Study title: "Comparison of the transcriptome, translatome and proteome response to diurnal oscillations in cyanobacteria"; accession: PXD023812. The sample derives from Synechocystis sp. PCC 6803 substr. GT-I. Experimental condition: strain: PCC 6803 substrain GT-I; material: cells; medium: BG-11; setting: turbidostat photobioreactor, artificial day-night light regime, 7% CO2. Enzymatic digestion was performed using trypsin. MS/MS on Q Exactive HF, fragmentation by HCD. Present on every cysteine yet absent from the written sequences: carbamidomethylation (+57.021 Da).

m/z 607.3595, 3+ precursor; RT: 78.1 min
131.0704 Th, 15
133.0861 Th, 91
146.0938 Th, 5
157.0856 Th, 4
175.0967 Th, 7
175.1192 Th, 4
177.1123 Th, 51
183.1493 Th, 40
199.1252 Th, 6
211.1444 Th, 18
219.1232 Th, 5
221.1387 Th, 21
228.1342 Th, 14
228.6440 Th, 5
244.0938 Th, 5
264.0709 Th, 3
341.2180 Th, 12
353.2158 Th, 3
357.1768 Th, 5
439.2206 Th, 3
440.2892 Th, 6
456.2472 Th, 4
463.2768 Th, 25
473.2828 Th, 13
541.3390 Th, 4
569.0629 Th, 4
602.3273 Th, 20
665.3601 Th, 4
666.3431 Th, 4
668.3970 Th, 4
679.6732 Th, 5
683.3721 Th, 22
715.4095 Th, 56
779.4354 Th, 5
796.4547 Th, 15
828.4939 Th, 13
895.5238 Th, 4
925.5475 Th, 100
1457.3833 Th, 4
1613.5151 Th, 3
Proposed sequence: INLVQDLVPILEQVAR (99%)
PTMs: none; Calculated mass: 1819.0567 Da; Mass error: -0.0 ppm; Backbone bonds with an ion: 11 of 15; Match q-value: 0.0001; Protein's organism: Synechocystis sp.
Peak identities: 175.12 -> y1; 183.15 -> int PI-CO; 211.14 -> int PI; 228.13 -> b2; 244.09 -> int QD; 341.22 -> b3; 357.18 -> int QDL; 440.29 -> b4; 456.25 -> int LVQD; 463.28 -> y8++; 473.28 -> y4; 602.33 -> y5; 665.36 -> b6-H2O; 666.34 -> b6-NH3; 683.37 -> b6; 715.41 -> y6; 779.44 -> b7-NH3; 796.45 -> b7; 828.49 -> y7; 895.52 -> b8; 925.55 -> y8